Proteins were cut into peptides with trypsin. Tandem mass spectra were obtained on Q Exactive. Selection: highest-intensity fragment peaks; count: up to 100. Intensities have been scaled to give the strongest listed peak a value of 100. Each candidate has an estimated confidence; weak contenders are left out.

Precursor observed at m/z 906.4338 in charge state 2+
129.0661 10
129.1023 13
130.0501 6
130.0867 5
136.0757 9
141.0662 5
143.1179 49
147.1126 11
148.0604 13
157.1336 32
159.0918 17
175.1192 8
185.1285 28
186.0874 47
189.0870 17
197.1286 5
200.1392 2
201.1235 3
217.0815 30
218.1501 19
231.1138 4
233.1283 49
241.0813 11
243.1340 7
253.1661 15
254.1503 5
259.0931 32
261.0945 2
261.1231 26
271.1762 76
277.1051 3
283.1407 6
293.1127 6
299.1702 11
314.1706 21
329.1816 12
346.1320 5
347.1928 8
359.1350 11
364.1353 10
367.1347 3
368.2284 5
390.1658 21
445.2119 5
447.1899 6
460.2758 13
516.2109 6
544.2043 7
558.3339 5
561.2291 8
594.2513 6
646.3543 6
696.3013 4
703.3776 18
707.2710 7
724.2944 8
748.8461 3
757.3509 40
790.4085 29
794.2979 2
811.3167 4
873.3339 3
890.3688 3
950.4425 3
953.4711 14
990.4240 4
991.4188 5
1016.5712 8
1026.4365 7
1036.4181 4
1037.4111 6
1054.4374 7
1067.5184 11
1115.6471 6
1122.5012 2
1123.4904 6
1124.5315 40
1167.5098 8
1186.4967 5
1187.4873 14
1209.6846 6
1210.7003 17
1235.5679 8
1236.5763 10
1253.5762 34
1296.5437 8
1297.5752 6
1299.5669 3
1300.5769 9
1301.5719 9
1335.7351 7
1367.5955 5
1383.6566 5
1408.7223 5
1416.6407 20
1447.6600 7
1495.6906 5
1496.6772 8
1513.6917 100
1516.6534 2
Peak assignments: 147.1126 -> y(1) | 218.1501 -> y(2) | 347.1928 -> y(3) | 460.2758 -> y(4) | 646.3543 -> y(5) | 703.3776 -> y(6) | 790.4085 -> y(7) | 953.4711 -> y(8) | 1067.5184 -> y(9) | 1124.5315 -> y(10) | 1253.5762 -> y(11) | 1416.6407 -> y(12) | 1513.6917 -> y(13) | 757.3509 -> y(13)++ | 129.0661 -> b(2) | 186.0874 -> b(3) | 299.1702 -> b(4) | 129.1023 -> y(1)-H2O | 130.0867 -> y(1)-NH3 | 200.1392 -> y(2)-H2O | 201.1235 -> y(2)-NH3 | 329.1816 -> y(3)-H2O | 1235.5679 -> y(11)-H2O | 1495.6906 -> y(13)-H2O | 1496.6772 -> y(13)-NH3 | 1447.6600 -> b(14)-H2O | 271.1762 -> a(4) | 233.1283 -> int PY-CO | 243.1340 -> int LE | 261.1231 -> int PY | 293.1127 -> int YE | 390.1658 -> int PYE | 447.1899 -> int PYEG | 561.2291 -> int PYEGN | 724.2944 -> int PYEGNY | 136.0757 -> immonium Y | 159.0918 -> immonium W | 1236.5763 -> y(11)-H2O 13C
Best match: GAGIPYEGNYSGWLEAK
Match probability: 99%
Modified residues: none
Chemical formula: C83H118N20O26
Theoretical neutral mass: 1810.8526 Da
Precursor mass error: +0.2 ppm
Matched intensity: 57%
Cleavages seen: 15 of 16
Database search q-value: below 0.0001
Order not fixed by the main ion series: G1-A2
Likely co-fragmented peptide: ALEMIDM(+15.99)HGGDLFSEE [z=2] - 148.0604 -> y(1) | 185.1285 -> b(2) | 277.1051 -> y(2) | 314.1706 -> b(3) | 364.1353 -> y(3) | 445.2119 -> b(4) | 1299.5669 -> b(12)